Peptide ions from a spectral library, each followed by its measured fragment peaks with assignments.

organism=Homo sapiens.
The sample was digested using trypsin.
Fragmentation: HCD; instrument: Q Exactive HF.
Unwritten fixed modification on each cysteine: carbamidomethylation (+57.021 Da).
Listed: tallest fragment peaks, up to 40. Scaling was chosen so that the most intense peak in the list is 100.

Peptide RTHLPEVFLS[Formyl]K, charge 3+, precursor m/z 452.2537
m/z=120.081, intensity=22, assignment=imm(F)
m/z=129.102, intensity=16, assignment=y1-H2O
m/z=130.087, intensity=9, assignment=y1-NH3
m/z=136.076, intensity=12
m/z=147.113, intensity=9, assignment=y1
m/z=159.092, intensity=7
m/z=175.119, intensity=14
m/z=184.114, intensity=14
m/z=198.109, intensity=9, assignment=b3++
m/z=199.108, intensity=25, assignment=PE-CO internal
m/z=216.134, intensity=11
m/z=226.119, intensity=7
m/z=227.103, intensity=40, assignment=PE internal
m/z=244.130, intensity=12, assignment=y2-H2O
m/z=247.146, intensity=6, assignment=VF internal
m/z=258.155, intensity=7, assignment=b2
m/z=262.139, intensity=13, assignment=y2
m/z=326.171, intensity=26, assignment=PEV internal
m/z=329.218, intensity=9
m/z=351.189, intensity=17
m/z=367.220, intensity=22, assignment=a3
m/z=367.700, intensity=12, assignment=b6++
m/z=375.225, intensity=11, assignment=y3
m/z=395.215, intensity=100, assignment=b3
m/z=401.228, intensity=7
m/z=424.231, intensity=7, assignment=y7++
m/z=445.247, intensity=7
m/z=473.240, intensity=11, assignment=PEVF internal
m/z=476.286, intensity=9
m/z=480.304, intensity=50, assignment=a4
m/z=508.299, intensity=35, assignment=b4
m/z=522.292, intensity=14, assignment=y4
m/z=558.329, intensity=7
m/z=575.354, intensity=7
m/z=621.359, intensity=13, assignment=y5
m/z=704.396, intensity=8
m/z=734.392, intensity=12, assignment=b6
m/z=750.402, intensity=12, assignment=y6
m/z=801.452, intensity=7
m/z=847.454, intensity=18, assignment=y7
Match probability: 0.90